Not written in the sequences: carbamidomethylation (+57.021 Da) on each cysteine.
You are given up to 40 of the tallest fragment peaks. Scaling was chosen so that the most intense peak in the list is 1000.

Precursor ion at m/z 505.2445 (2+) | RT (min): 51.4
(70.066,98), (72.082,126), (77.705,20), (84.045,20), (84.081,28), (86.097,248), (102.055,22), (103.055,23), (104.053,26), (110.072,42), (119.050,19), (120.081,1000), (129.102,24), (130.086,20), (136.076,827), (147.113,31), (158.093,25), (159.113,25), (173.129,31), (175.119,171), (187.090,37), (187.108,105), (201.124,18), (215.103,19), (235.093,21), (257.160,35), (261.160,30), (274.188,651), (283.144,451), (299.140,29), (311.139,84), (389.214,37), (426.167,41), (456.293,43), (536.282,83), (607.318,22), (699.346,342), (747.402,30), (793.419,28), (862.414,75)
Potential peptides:
1. FYYFDVR (prob. 99%)
Modified residues: none | Elemental formula: C51H64N10O12 | Theoretical neutral mass: 1008.4705 Da | Precursor mass error: +3.9 ppm | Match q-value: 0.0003
Peaks accounted for: 175.12 (y1) | 274.19 (y2) | 389.21 (y3) | 536.28 (y4) | 699.35 (y5) | 862.41 (y6) | 311.14 (b2) | 158.09 (y1-NH3) | 257.16 (y2-NH3) | 283.14 (a2) | 187.11 (int(DV-CO)) | 215.10 (int(DV)) | 426.17 (int(YFD)) | 72.08 (Imm-V) | 120.08 (Imm-F) | 136.08 (Imm-Y)

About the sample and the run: Proteins were cut into peptides with trypsin. Tandem mass spectra were obtained by HCD.